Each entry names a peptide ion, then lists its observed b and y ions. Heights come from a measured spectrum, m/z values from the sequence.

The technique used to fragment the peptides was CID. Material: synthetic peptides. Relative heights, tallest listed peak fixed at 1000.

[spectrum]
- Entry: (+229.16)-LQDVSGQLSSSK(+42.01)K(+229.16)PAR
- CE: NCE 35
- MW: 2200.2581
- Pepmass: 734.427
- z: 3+
#Peak m/z	RA	Ion
343.254	190	b1+
350.737	20	y4++
435.790	20	y5++
471.313	90	b2+
479.306	40	y6++
522.822	40	y7++
566.338	80	y8++
586.340	570	b3+
622.880	80	y9++
685.408	170	b4+
686.909	60	y10++
700.467	70	y4+
715.420	100	y11++
758.936	130	y12++
772.440	90	b5+
808.470	1000	y13++
829.462	60	b6+
865.984	150	y14++
870.572	60	y5+
930.036	390	b13++
957.604	240	y6+
978.562	20	b14++
1014.081	210	b15++
1044.636	70	y7+
1070.604	60	b8+
1131.668	130	y8+
1157.636	30	b9+
1244.752	50	y9+
1429.832	10	y11+
1501.806	20	b12+
1516.865	20	y12+

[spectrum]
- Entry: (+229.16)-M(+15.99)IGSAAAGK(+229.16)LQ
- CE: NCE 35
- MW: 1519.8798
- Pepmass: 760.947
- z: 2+
#Peak m/z	RA	Ion
631.371	250	b9++
674.440	500	y4+
687.913	1000	b10++
816.514	250	y6+
1031.605	250	y9+
1144.689	250	y10+

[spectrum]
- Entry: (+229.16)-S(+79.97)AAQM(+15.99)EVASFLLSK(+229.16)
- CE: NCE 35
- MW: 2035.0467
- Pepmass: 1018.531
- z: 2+
#Peak m/z	RA	Ion
376.276	130	y1+
397.169	60	b1+
463.308	230	y2+
468.206	20	b2+
539.243	80	b3+
576.392	180	y3+
667.301	110	b4+
689.476	190	y4+
814.337	60	b5+
836.544	190	y5+
923.576	1000	y6+
943.379	110	b6+
994.613	410	y7+
1042.448	90	b7+
1093.682	260	y8+
1113.485	90	b8+
1222.724	180	y9+
1347.585	10	b10+
1369.760	140	y10+
1460.669	80	b11+
1497.818	80	y11+
1568.856	80	y12+
1573.753	80	b12+
1639.893	130	y13+

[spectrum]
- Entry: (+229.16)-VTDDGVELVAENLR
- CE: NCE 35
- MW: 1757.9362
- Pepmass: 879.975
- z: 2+
#Peak m/z	RA	Ion
288.203	10	y2+
329.239	130	b1+
402.246	120	y3+
430.286	60	b2+
531.289	30	y4+
545.313	530	b3+
602.326	110	y5+
660.340	890	b4+
701.394	80	y6+
717.362	90	b5+
814.478	240	y7+
816.430	130	b6+
943.521	120	y8+
945.473	300	b7+
1042.589	40	y9+
1058.557	180	b8+
1099.611	1000	y10+
1157.625	200	b9+
1214.638	550	y11+
1228.662	80	b10+
1329.664	90	y12+
1357.705	110	b11+
1430.712	320	y13+
1471.748	40	b12+
1584.832	70	b13+

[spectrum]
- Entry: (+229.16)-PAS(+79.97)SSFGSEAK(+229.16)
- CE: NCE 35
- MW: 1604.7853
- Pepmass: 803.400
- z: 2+
#Peak m/z	RA	Ion
376.276	780	y1+
398.260	290	b2+
447.313	440	y2+
477.758	20	y7++
521.274	30	y8++
565.258	50	b3+
576.355	270	y3+
604.773	70	y9++
640.292	40	y10++
652.290	50	b4+
663.387	180	y4+
720.409	510	y5+
739.323	660	b5+
867.477	330	y6+
886.391	110	b6+
943.412	90	b7+
954.509	330	y7+
1030.444	70	b8+
1041.541	1000	y8+
1159.487	150	b9+
1208.540	100	y9+
1230.524	250	b10+
1279.577	100	y10+

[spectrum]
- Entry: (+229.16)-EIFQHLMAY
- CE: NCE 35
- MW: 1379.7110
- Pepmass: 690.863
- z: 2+
#Peak m/z	RA	Ion
384.159	20	y3+
442.745	590	b5++
472.297	20	b2+
497.243	10	y4+
499.287	860	b6++
564.807	770	b7++
600.326	1000	b8++
619.365	30	b3+
634.302	30	y5+
747.424	210	b4+
884.483	110	b5+
997.567	80	b6+

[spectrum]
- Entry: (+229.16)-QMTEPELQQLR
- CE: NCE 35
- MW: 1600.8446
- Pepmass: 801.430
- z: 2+
#Peak m/z	RA	Ion
288.203	20	y2+
358.229	320	b1+
416.262	30	y3+
489.269	210	b2+
544.320	40	y4+
590.317	180	b3+
657.404	510	y5+
719.360	1000	b4+
786.447	10	y6+
816.412	10	b5+
883.500	990	y7+
945.455	430	b6+
1012.542	140	y8+
1058.539	150	b7+
1113.590	280	y9+
1186.598	90	b8+
1244.630	290	y10+
1314.656	60	b9+
1427.740	70	b10+

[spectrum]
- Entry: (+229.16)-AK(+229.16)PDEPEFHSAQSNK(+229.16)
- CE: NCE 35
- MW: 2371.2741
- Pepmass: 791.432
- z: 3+
#Peak m/z	RA	Ion
289.179	90	y3++
301.207	20	b1+
329.736	50	b2++
376.276	100	y1+
378.263	10	b3++
435.776	1000	b4++
490.319	150	y2+
500.772	430	y7++
548.824	30	b6++
574.307	210	y8++
577.351	450	y3+
613.345	360	b7++
638.828	20	y9++
658.465	240	b2+
687.354	940	y10++
705.409	380	y4+
751.875	240	y11++
755.518	880	b3+
776.446	570	y5+
798.925	120	b10++
834.443	200	b11++
857.915	30	y13++
863.478	780	y6+
870.545	920	b4+
898.473	310	b12++
941.989	40	b13++
999.010	120	b14++
999.588	430	b5+
1000.537	290	y7+
1036.544	30	y14++
1096.640	10	b6+
1147.606	60	y8+
1225.683	230	b7+
1276.648	20	y9+
1372.751	190	b8+
1373.701	150	y10+
1502.744	110	y11+
1509.810	10	b9+
1714.823	20	y13+

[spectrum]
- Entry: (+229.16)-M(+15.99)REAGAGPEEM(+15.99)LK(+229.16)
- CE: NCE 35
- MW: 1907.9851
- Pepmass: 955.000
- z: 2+
#Peak m/z	RA	Ion
376.276	600	y1+
489.360	200	y2+
572.785	600	b9++
636.395	400	y3+
637.306	200	b10++
662.349	200	b3+
688.850	200	y11++
733.386	400	b4+
765.438	800	y4+
766.901	600	y12++
790.408	200	b5+
861.445	800	b6+
894.480	600	y5+
1048.555	400	y7+
1144.562	1000	b9+
1176.613	400	y9+
1247.650	600	y10+
1273.604	600	b10+
1533.724	400	b12+

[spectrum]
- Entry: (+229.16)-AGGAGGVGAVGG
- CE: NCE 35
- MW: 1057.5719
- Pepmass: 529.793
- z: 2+
#Peak m/z	RA	Ion
232.129	231	y3+
360.188	154	y5+
486.287	77	b4+
699.399	308	b7+
756.420	77	b8+
827.457	1000	b9+

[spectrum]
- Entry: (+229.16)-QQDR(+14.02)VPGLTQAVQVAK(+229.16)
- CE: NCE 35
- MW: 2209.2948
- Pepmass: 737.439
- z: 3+
#Peak m/z	RA	Ion
358.229	40	b1+
376.276	240	y1+
386.219	40	b4++
387.258	40	y5++
435.753	30	b5++
447.313	640	y2+
484.280	10	b6++
486.287	40	b2+
486.806	10	y7++
512.790	40	b7++
537.329	40	y8++
546.381	470	y3+
569.333	110	b8++
601.314	430	b3+
619.856	70	b9++
622.382	30	y10++
670.909	110	y11++
674.440	790	y4+
683.886	600	b10++
719.404	960	b11++
720.443	490	y12++
768.938	840	b12++
771.431	60	b4+
773.508	250	y5+
805.501	550	y13++
832.968	1000	b13++
844.545	160	y6+
863.015	30	y14++
870.500	90	b5+
882.502	530	b14++
918.020	80	b15++
927.044	60	y15++
967.552	10	b6+
972.604	40	y7+
1024.574	20	b7+
1073.652	30	y8+
1137.658	50	b8+
1186.736	10	y9+
1238.705	30	b9+
1340.810	20	y11+
1366.764	10	b10+
1437.801	30	b11+
1439.878	20	y12+
1536.870	20	b12+

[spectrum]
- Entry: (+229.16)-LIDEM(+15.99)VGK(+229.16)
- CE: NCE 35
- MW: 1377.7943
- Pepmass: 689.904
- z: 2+
#Peak m/z	RA	Ion
343.254	143	b1+
376.276	286	y1+
433.297	143	y2+
456.338	143	b2+
571.365	1000	b3+
808.444	428	y5+
923.471	143	y6+
1036.555	143	y7+

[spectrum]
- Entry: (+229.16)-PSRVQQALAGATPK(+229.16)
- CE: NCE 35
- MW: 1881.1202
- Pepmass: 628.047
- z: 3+
#Peak m/z	RA	Ion
237.168	53	y2++
287.692	79	y3++
376.276	211	y1+
399.245	53	b5++
463.274	132	b6++
473.328	1000	y2+
498.793	290	b7++
555.335	763	b8++
570.356	26	b3+
574.376	211	y3+
590.854	921	b9++
619.364	395	b10++
645.413	105	y4+
654.883	395	b11++
669.424	26	b4+
702.435	368	y5+
705.407	842	b12++
753.933	26	b13++
773.472	263	y6+
778.460	26	y13++
797.483	184	b5+
886.556	53	y7+
996.579	53	b7+
1109.663	26	b8+
1180.700	26	b9+
1409.806	26	b12+